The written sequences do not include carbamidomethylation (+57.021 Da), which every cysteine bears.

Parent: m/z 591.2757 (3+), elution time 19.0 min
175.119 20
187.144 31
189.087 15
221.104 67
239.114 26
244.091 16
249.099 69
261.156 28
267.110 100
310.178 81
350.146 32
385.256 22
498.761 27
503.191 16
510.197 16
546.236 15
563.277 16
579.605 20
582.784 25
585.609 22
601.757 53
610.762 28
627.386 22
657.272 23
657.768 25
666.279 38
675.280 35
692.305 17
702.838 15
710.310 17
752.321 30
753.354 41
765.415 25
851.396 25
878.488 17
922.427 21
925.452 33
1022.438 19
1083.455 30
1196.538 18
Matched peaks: a2 = 239.114; internal NE = 244.091; b2-H2O = 249.099; b2 = 267.110; y2 = 310.178; b3-H2O = 350.146; internal CVNE = 503.191; parent-NH3(3+) = 585.609; b10-H2O(2+) = 601.757; b10(2+) = 610.762; b11-H2O(2+) = 666.279; b11(2+) = 675.280; b6-H2O = 692.305; y11(2+) = 702.838; b6 = 710.310; y12(2+) = 753.354; y6 = 765.415; y7 = 925.452
Sequences that fit:
#1 EHTINDHCVNEIYK (0.99)
Molecular formula: C75H114N22O26S
Calculated mass: 1770.7995 Da
Error: +3.2 ppm
Bonds covered: 8 of 13
Precursor neutral mass: 1770.805 Da

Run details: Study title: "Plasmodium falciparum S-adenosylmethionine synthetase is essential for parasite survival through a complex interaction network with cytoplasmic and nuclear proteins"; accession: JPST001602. Sample details: organism: Plasmodium falciparum; strain: NF54; extract: streptavidin pull-down of biotinylated proteins; method: nanoLC-MS/MS Orbitrap Exploris 480 DDA positive mode. Proteolysis: trypsin. Ions fragmented via HCD.